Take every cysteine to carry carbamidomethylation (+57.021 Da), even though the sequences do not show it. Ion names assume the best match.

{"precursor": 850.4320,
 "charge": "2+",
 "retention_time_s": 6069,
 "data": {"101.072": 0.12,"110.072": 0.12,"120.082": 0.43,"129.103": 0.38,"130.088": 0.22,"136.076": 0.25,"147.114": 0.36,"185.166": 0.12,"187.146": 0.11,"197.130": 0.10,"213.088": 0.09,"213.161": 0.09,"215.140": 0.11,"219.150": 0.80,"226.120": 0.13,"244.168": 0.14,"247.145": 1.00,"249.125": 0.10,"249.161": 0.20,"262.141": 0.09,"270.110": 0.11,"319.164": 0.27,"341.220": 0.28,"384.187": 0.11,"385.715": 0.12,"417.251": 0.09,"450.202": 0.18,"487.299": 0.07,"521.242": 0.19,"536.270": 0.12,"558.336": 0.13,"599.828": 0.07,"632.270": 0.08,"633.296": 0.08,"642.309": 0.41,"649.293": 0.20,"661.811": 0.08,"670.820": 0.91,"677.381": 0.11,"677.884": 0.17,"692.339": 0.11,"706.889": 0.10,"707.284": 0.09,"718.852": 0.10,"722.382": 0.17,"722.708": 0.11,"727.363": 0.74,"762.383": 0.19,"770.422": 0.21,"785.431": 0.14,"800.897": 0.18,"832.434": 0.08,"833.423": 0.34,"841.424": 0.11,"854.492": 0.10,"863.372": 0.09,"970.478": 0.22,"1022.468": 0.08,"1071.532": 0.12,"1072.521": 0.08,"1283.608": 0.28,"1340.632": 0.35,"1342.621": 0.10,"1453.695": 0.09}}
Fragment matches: 101.07 -> Imm-Q | 110.07 -> Imm-H | 120.08 -> Imm-F | 129.10 -> y1-H2O | 130.09 -> y1-NH3 | 147.11 -> y1 | 213.09 -> internal-PD | 219.15 -> a2 | 247.15 -> b2 | 262.14 -> y2 | 270.11 -> internal-GPD | 319.16 -> y3 | 417.25 -> b4 | 450.20 -> y4 | 521.24 -> y5 | 536.27 -> y10^2+ | 632.27 -> y6-NH3 | 633.30 -> y12-H2O^2+ | 642.31 -> y12^2+ | 649.29 -> y6 | 661.81 -> y13-H2O^2+ | 670.82 -> y13^2+ | 718.85 -> y14-NH3^2+ | 727.36 -> y14^2+ | 762.38 -> y7 | 800.90 -> y15^2+ | 833.42 -> y8 | 841.42 -> parent-H2O^2+ | 970.48 -> y9 | 1071.53 -> y10 | 1283.61 -> y12 | 1340.63 -> y13
Peptide candidates:
#1 VFIGPDTHAIQAMGDK (99%)
Molecular formula: C75H118N20O23S | Error: +5.6 ppm | Explained intensity: 69% | Protein's organism: Homo sapiens | Observed mass: 1698.849 Da

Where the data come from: The sample material stems from Homo sapiens. Recorded for this sample: method: Q Exactive, LC-MS/MS. Fragmentation mode: HCD.